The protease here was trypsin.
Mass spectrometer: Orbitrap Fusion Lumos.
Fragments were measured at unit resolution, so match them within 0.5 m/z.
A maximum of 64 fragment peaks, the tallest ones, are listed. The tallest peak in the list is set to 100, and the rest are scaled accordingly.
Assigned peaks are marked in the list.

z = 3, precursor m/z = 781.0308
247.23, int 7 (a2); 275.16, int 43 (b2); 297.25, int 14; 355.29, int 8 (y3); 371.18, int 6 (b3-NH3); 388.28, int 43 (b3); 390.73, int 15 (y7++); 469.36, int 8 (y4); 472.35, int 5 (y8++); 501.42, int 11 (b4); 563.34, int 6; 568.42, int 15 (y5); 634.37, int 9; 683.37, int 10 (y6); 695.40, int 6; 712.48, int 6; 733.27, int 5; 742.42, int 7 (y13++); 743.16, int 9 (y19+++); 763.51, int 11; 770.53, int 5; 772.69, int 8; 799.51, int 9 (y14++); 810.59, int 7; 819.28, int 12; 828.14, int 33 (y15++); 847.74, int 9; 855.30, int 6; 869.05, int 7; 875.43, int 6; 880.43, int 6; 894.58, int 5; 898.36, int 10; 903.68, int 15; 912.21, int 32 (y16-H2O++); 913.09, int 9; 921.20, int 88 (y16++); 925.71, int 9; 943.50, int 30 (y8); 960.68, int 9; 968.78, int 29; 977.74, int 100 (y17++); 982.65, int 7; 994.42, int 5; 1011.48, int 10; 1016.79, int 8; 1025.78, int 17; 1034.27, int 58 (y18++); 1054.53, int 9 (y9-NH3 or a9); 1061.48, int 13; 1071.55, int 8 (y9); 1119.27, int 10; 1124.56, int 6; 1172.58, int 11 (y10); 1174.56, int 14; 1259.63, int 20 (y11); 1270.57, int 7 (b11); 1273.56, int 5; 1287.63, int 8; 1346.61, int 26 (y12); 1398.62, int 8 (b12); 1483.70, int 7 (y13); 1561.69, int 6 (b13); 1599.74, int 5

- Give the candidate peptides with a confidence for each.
  NC(cam)IIWGNHSSTQYPDVNHAK 0.99

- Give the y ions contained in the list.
  y3, y4, y5, y6, y7, y8, y9, y10, y11, y12, y13, y14, y15, y16, y17, y18 and y19.